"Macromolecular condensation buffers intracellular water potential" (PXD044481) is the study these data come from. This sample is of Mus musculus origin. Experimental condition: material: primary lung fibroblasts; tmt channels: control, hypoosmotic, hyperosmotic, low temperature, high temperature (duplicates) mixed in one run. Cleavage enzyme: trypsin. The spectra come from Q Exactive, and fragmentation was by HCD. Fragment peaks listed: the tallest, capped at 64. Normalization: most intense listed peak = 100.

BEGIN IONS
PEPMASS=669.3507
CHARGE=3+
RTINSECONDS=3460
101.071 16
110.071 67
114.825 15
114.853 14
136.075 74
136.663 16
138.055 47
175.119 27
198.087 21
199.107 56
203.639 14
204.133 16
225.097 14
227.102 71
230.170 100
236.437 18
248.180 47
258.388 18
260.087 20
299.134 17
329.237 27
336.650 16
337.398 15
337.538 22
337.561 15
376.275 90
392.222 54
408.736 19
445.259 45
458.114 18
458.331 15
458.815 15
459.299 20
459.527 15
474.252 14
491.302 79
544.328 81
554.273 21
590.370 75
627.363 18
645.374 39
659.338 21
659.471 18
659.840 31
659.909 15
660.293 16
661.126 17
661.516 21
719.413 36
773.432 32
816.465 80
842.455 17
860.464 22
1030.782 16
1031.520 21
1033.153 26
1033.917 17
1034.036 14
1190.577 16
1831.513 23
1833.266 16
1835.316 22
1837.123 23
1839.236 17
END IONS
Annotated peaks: y1 +K(tmt) at 376.275, y2 +D at 491.302, y3 +V at 590.370, y4 +E at 719.413, y5 +P at 816.465, y5 2+ at 408.736, b2 +(tmt)-NT at 445.259, b3 +V at 544.328, b4 +T at 645.374, b5 +Q at 773.432, b6 +S at 860.464, b10 at 1190.577, b4-H2O at 627.363, b6-H2O at 842.455, int. SGD at 260.087, Q immonium at 101.071, cleaved tag at 230.170
Rank 1: (tmt)-NTVTQSASGDPEVDK(tmt)
Confidence: very high
PTMs: a TMT 6/10/11-plex tag on the N-terminus and a TMT 6/10/11-plex tag on K15; Theoretical neutral mass: 2005.0370 Da; Mass error: -3.3 ppm